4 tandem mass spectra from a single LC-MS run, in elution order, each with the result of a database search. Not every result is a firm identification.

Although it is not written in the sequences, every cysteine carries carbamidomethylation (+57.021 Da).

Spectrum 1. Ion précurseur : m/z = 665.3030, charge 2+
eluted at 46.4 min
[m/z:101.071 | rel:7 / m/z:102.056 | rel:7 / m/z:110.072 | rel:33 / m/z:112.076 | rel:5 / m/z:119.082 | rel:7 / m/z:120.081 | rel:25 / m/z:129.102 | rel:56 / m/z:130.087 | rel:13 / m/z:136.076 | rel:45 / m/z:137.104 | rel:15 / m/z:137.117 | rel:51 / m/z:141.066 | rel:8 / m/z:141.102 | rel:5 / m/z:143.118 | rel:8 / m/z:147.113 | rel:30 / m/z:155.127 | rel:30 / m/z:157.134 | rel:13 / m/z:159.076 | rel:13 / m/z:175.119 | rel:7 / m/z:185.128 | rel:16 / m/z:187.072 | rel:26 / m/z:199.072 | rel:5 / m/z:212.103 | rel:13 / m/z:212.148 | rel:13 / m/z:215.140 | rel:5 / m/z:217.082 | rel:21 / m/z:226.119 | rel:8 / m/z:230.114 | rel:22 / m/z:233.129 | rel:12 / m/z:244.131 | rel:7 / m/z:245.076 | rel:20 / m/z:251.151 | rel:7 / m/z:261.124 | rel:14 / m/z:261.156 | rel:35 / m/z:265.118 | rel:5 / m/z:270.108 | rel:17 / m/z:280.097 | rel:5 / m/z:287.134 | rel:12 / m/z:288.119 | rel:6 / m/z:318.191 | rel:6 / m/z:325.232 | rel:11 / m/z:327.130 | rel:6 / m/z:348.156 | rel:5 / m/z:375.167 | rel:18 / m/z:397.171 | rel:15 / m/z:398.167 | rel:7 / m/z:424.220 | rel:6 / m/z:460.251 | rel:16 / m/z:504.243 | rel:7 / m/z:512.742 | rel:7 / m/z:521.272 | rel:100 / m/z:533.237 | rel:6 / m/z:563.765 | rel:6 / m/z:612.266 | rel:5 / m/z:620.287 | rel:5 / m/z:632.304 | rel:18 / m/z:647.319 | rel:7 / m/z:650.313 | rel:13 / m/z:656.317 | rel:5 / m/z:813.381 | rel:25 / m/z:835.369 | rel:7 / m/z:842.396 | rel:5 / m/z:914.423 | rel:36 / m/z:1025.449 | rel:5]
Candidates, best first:
1. ADTQTYQ[Deamidated]PYNK (0.99)
Mass error: +2.2 ppm | Cleavages seen: 9 of 10 | Species: Homo sapiens
Identified fragments:
[m/z:101.071 | rel:7 | annotation:imm Q / m/z:102.056 | rel:7 | annotation:none / m/z:110.072 | rel:33 | annotation:none / m/z:112.076 | rel:5 | annotation:none / m/z:119.082 | rel:7 | annotation:none / m/z:120.081 | rel:25 | annotation:none / m/z:129.102 | rel:56 | annotation:y1-H2O / m/z:130.087 | rel:13 | annotation:y1-NH3 / m/z:136.076 | rel:45 | annotation:imm Y / m/z:137.104 | rel:15 | annotation:none / m/z:137.117 | rel:51 | annotation:none / m/z:141.066 | rel:8 | annotation:none / m/z:141.102 | rel:5 | annotation:none / m/z:143.118 | rel:8 | annotation:none / m/z:147.113 | rel:30 | annotation:y1 / m/z:155.127 | rel:30 | annotation:none / m/z:157.134 | rel:13 | annotation:none / m/z:159.076 | rel:13 | annotation:a2 / m/z:175.119 | rel:7 | annotation:none / m/z:185.128 | rel:16 | annotation:none / m/z:187.072 | rel:26 | annotation:b2 / m/z:199.072 | rel:5 | annotation:DT-H2O internal / m/z:212.103 | rel:13 | annotation:TQ-H2O internal / m/z:212.148 | rel:13 | annotation:none / m/z:215.140 | rel:5 | annotation:none / m/z:217.082 | rel:21 | annotation:DT internal / m/z:226.119 | rel:8 | annotation:none / m/z:230.114 | rel:22 | annotation:TQ internal / m/z:233.129 | rel:12 | annotation:PY-CO internal / m/z:244.131 | rel:7 | annotation:y2-NH3 / m/z:245.076 | rel:20 | annotation:none / m/z:251.151 | rel:7 | annotation:none / m/z:261.124 | rel:14 | annotation:PY internal / m/z:261.156 | rel:35 | annotation:y2 / m/z:265.118 | rel:5 | annotation:TY internal / m/z:270.108 | rel:17 | annotation:b3-H2O / m/z:280.097 | rel:5 | annotation:none / m/z:287.134 | rel:12 | annotation:none / m/z:288.119 | rel:6 | annotation:b3 / m/z:318.191 | rel:6 | annotation:none / m/z:325.232 | rel:11 | annotation:none / m/z:327.130 | rel:6 | annotation:none / m/z:348.156 | rel:5 | annotation:none / m/z:375.167 | rel:18 | annotation:PYN internal / m/z:397.171 | rel:15 | annotation:none / m/z:398.167 | rel:7 | annotation:b4-H2O / m/z:424.220 | rel:6 | annotation:y3 / m/z:460.251 | rel:16 | annotation:none / m/z:504.243 | rel:7 | annotation:y4-NH3 / m/z:512.742 | rel:7 | annotation:y8-H2O²⁺ / m/z:521.272 | rel:100 | annotation:y4 / m/z:533.237 | rel:6 | annotation:none / m/z:563.765 | rel:6 | annotation:y9-NH3²⁺ / m/z:612.266 | rel:5 | annotation:none / m/z:620.287 | rel:5 | annotation:none / m/z:632.304 | rel:18 | annotation:none / m/z:647.319 | rel:7 | annotation:none / m/z:650.313 | rel:13 | annotation:y5 / m/z:656.317 | rel:5 | annotation:none / m/z:813.381 | rel:25 | annotation:y6 / m/z:835.369 | rel:7 | annotation:none / m/z:842.396 | rel:5 | annotation:none / m/z:914.423 | rel:36 | annotation:y7 / m/z:1025.449 | rel:5 | annotation:y8-NH3]

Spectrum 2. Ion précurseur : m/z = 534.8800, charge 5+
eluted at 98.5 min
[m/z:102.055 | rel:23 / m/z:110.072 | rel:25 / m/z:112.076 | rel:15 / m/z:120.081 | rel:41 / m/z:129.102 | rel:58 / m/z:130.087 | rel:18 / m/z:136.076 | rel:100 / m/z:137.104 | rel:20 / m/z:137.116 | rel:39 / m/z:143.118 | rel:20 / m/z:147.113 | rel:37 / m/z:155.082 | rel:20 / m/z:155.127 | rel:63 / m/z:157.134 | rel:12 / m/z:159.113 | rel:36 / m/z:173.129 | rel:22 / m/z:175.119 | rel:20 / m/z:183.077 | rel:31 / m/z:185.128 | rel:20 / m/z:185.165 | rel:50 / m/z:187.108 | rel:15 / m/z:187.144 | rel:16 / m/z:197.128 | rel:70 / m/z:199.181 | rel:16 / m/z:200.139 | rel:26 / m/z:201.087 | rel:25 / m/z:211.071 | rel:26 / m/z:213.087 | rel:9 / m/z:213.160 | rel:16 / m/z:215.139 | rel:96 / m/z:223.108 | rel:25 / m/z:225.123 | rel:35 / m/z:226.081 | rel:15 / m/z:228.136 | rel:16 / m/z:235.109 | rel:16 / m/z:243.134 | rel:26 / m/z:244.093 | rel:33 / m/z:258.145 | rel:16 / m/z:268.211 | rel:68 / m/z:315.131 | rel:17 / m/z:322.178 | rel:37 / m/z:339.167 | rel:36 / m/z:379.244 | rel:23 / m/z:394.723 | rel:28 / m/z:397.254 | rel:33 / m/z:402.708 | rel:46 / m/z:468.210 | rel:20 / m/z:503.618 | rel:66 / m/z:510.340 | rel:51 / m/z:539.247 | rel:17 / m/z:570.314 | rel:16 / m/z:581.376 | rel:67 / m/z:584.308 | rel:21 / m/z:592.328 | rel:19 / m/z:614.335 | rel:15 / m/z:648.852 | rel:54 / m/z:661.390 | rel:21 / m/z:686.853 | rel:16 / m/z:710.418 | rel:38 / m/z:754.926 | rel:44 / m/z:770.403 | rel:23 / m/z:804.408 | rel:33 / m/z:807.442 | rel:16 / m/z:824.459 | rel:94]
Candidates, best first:
1. [Carbamyl]-ESYSVYVYKVLKQVHPDTGISSK (0.60)
Identified fragments:
[m/z:102.055 | rel:23 | annotation:imm E / m/z:110.072 | rel:25 | annotation:imm H / m/z:112.076 | rel:15 | annotation:none / m/z:120.081 | rel:41 | annotation:none / m/z:129.102 | rel:58 | annotation:y1-H2O / m/z:130.087 | rel:18 | annotation:y1-NH3 / m/z:136.076 | rel:100 | annotation:imm Y / m/z:137.104 | rel:20 | annotation:none / m/z:137.116 | rel:39 | annotation:none / m/z:143.118 | rel:20 | annotation:none / m/z:147.113 | rel:37 | annotation:y1 / m/z:155.082 | rel:20 | annotation:none / m/z:155.127 | rel:63 | annotation:none / m/z:157.134 | rel:12 | annotation:none / m/z:159.113 | rel:36 | annotation:none / m/z:173.129 | rel:22 | annotation:none / m/z:175.119 | rel:20 | annotation:none / m/z:183.077 | rel:31 | annotation:none / m/z:185.128 | rel:20 | annotation:none / m/z:185.165 | rel:50 | annotation:none / m/z:187.108 | rel:15 | annotation:none / m/z:187.144 | rel:16 | annotation:none / m/z:197.128 | rel:70 | annotation:none / m/z:199.181 | rel:16 | annotation:none / m/z:200.139 | rel:26 | annotation:none / m/z:201.087 | rel:25 | annotation:none / m/z:211.071 | rel:26 | annotation:none / m/z:213.087 | rel:9 | annotation:none / m/z:213.160 | rel:16 | annotation:none / m/z:215.139 | rel:96 | annotation:none / m/z:223.108 | rel:25 | annotation:none / m/z:225.123 | rel:35 | annotation:none / m/z:226.081 | rel:15 | annotation:none / m/z:228.136 | rel:16 | annotation:none / m/z:235.109 | rel:16 | annotation:none / m/z:243.134 | rel:26 | annotation:none / m/z:244.093 | rel:33 | annotation:none / m/z:258.145 | rel:16 | annotation:GIS internal / m/z:268.211 | rel:68 | annotation:none / m/z:315.131 | rel:17 | annotation:none / m/z:322.178 | rel:37 | annotation:none / m/z:339.167 | rel:36 | annotation:none / m/z:379.244 | rel:23 | annotation:none / m/z:394.723 | rel:28 | annotation:none / m/z:397.254 | rel:33 | annotation:none / m/z:402.708 | rel:46 | annotation:y8²⁺ / m/z:468.210 | rel:20 | annotation:none / m/z:503.618 | rel:66 | annotation:y14³⁺ / m/z:510.340 | rel:51 | annotation:none / m/z:539.247 | rel:17 | annotation:none / m/z:570.314 | rel:16 | annotation:none / m/z:581.376 | rel:67 | annotation:none / m/z:584.308 | rel:21 | annotation:none / m/z:592.328 | rel:19 | annotation:y6 / m/z:614.335 | rel:15 | annotation:none / m/z:648.852 | rel:54 | annotation:y12²⁺ / m/z:661.390 | rel:21 | annotation:none / m/z:686.853 | rel:16 | annotation:none / m/z:710.418 | rel:38 | annotation:none / m/z:754.926 | rel:44 | annotation:y14²⁺ / m/z:770.403 | rel:23 | annotation:none / m/z:804.408 | rel:33 | annotation:y8 / m/z:807.442 | rel:16 | annotation:none / m/z:824.459 | rel:94 | annotation:none]

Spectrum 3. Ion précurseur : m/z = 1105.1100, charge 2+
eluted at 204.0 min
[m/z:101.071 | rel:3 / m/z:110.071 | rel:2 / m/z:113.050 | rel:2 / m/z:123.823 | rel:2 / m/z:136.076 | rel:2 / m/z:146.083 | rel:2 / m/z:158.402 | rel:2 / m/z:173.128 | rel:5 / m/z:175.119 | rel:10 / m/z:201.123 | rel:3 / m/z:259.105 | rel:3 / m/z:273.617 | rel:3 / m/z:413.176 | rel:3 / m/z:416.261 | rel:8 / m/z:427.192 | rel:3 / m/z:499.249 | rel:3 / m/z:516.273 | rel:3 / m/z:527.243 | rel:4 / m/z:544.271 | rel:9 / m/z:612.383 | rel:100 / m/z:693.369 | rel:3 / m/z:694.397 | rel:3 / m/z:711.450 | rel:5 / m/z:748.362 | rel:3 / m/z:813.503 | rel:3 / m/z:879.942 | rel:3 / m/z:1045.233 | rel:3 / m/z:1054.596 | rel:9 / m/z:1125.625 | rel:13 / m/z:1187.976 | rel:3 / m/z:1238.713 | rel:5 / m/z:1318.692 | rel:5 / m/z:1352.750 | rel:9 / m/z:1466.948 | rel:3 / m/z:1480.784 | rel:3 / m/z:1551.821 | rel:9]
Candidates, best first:
1. TASGNILAQNLANQTVPVQIR with an M+1 precursor (0.90)
Cleavages seen: 9 of 20 | Species: Homo sapiens
Identified fragments:
[m/z:101.071 | rel:3 | annotation:imm Q / m/z:110.071 | rel:2 | annotation:none / m/z:113.050 | rel:2 | annotation:none / m/z:123.823 | rel:2 | annotation:none / m/z:136.076 | rel:2 | annotation:none / m/z:146.083 | rel:2 | annotation:none / m/z:158.402 | rel:2 | annotation:none / m/z:173.128 | rel:5 | annotation:TV-CO internal / m/z:175.119 | rel:10 | annotation:y1 / m/z:201.123 | rel:3 | annotation:TV internal / m/z:259.105 | rel:3 | annotation:SGN internal / m/z:273.617 | rel:3 | annotation:none / m/z:413.176 | rel:3 | annotation:b5-H2O / m/z:416.261 | rel:8 | annotation:y3 / m/z:427.192 | rel:3 | annotation:none / m/z:499.249 | rel:3 | annotation:none / m/z:516.273 | rel:3 | annotation:a6 / m/z:527.243 | rel:4 | annotation:b6-NH3 / m/z:544.271 | rel:9 | annotation:b6 / m/z:612.383 | rel:100 | annotation:y5 / m/z:693.369 | rel:3 | annotation:none / m/z:694.397 | rel:3 | annotation:none / m/z:711.450 | rel:5 | annotation:y6 / m/z:748.362 | rel:3 | annotation:none / m/z:813.503 | rel:3 | annotation:none / m/z:879.942 | rel:3 | annotation:none / m/z:1045.233 | rel:3 | annotation:none / m/z:1054.596 | rel:9 | annotation:y9 / m/z:1125.625 | rel:13 | annotation:y10 / m/z:1187.976 | rel:3 | annotation:none / m/z:1238.713 | rel:5 | annotation:y11 / m/z:1318.692 | rel:5 | annotation:none / m/z:1352.750 | rel:9 | annotation:y12 / m/z:1466.948 | rel:3 | annotation:none / m/z:1480.784 | rel:3 | annotation:none / m/z:1551.821 | rel:9 | annotation:none]

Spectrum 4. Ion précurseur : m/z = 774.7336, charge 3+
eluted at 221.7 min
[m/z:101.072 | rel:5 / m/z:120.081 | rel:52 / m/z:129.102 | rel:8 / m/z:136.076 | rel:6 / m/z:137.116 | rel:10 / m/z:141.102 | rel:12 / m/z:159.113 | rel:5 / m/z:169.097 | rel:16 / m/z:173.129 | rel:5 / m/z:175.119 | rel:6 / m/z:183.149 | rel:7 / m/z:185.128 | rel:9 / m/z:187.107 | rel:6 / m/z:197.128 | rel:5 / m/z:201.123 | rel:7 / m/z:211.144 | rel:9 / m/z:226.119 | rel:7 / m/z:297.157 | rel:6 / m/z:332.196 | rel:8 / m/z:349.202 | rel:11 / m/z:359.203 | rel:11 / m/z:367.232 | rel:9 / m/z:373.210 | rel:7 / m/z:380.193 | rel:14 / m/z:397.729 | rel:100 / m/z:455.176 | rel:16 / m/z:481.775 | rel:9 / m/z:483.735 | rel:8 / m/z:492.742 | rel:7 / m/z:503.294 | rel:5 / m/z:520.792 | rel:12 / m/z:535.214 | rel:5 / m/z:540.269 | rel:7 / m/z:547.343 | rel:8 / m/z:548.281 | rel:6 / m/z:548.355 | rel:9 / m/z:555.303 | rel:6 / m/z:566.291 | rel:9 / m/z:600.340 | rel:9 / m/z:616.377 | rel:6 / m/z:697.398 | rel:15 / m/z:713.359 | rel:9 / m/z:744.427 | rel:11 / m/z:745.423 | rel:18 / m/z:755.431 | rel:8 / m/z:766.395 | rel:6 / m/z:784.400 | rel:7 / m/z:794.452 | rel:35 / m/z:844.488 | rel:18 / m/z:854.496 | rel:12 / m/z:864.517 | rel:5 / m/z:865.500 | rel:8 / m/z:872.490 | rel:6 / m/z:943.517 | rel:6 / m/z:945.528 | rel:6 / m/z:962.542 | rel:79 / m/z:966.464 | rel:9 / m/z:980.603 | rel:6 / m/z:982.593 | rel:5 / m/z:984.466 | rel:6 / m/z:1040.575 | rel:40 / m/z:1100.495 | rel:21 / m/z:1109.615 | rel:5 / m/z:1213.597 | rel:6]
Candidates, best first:
1. PGPQSVFANSDLFPAPPQIPSR (0.99)
Mass error: -0.6 ppm | Cleavages seen: 13 of 21 | Species: Homo sapiens
Identified fragments:
[m/z:101.072 | rel:5 | annotation:imm Q / m/z:120.081 | rel:52 | annotation:imm F / m/z:129.102 | rel:8 | annotation:none / m/z:136.076 | rel:6 | annotation:none / m/z:137.116 | rel:10 | annotation:none / m/z:141.102 | rel:12 | annotation:PA-CO internal / m/z:159.113 | rel:5 | annotation:SV-CO internal / m/z:169.097 | rel:16 | annotation:PA internal / m/z:173.129 | rel:5 | annotation:none / m/z:175.119 | rel:6 | annotation:y1 / m/z:183.149 | rel:7 | annotation:IP-CO internal / m/z:185.128 | rel:9 | annotation:none / m/z:187.107 | rel:6 | annotation:SV internal / m/z:197.128 | rel:5 | annotation:none / m/z:201.123 | rel:7 | annotation:none / m/z:211.144 | rel:9 | annotation:IP internal / m/z:226.119 | rel:7 | annotation:PQ internal / m/z:297.157 | rel:6 | annotation:none / m/z:332.196 | rel:8 | annotation:none / m/z:349.202 | rel:11 | annotation:y6²⁺ / m/z:359.203 | rel:11 | annotation:y3 / m/z:367.232 | rel:9 | annotation:none / m/z:373.210 | rel:7 | annotation:none / m/z:380.193 | rel:14 | annotation:b4 / m/z:397.729 | rel:100 | annotation:y7²⁺ / m/z:455.176 | rel:16 | annotation:none / m/z:481.775 | rel:9 | annotation:y9²⁺ / m/z:483.735 | rel:8 | annotation:none / m/z:492.742 | rel:7 | annotation:none / m/z:503.294 | rel:5 | annotation:none / m/z:520.792 | rel:12 | annotation:none / m/z:535.214 | rel:5 | annotation:none / m/z:540.269 | rel:7 | annotation:none / m/z:547.343 | rel:8 | annotation:none / m/z:548.281 | rel:6 | annotation:b6-H2O / m/z:548.355 | rel:9 | annotation:none / m/z:555.303 | rel:6 | annotation:y10²⁺ / m/z:566.291 | rel:9 | annotation:b6 / m/z:600.340 | rel:9 | annotation:y5 / m/z:616.377 | rel:6 | annotation:none / m/z:697.398 | rel:15 | annotation:y6 / m/z:713.359 | rel:9 | annotation:b7 / m/z:744.427 | rel:11 | annotation:none / m/z:745.423 | rel:18 | annotation:none / m/z:755.431 | rel:8 | annotation:none / m/z:766.395 | rel:6 | annotation:b8-H2O / m/z:784.400 | rel:7 | annotation:b8 / m/z:794.452 | rel:35 | annotation:y7 / m/z:844.488 | rel:18 | annotation:none / m/z:854.496 | rel:12 | annotation:none / m/z:864.517 | rel:5 | annotation:none / m/z:865.500 | rel:8 | annotation:y8 / m/z:872.490 | rel:6 | annotation:none / m/z:943.517 | rel:6 | annotation:none / m/z:945.528 | rel:6 | annotation:y9-NH3 / m/z:962.542 | rel:79 | annotation:y9 / m/z:966.464 | rel:9 | annotation:none / m/z:980.603 | rel:6 | annotation:none / m/z:982.593 | rel:5 | annotation:none / m/z:984.466 | rel:6 | annotation:none / m/z:1040.575 | rel:40 | annotation:none / m/z:1100.495 | rel:21 | annotation:b11 / m/z:1109.615 | rel:5 | annotation:y10 / m/z:1213.597 | rel:6 | annotation:b12]

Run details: The origin of the sample is Homo sapiens. Sample conditions: material: formalin-fixed paraffin-embedded tumor tissue; clinical group: diffuse large B-cell lymphoma; mixed: patient tumor and super-SILAC cell line standard; extract: tryptic peptides, strong anion exchange fractionation. Protease: trypsin. MS/MS fragmentation: HCD.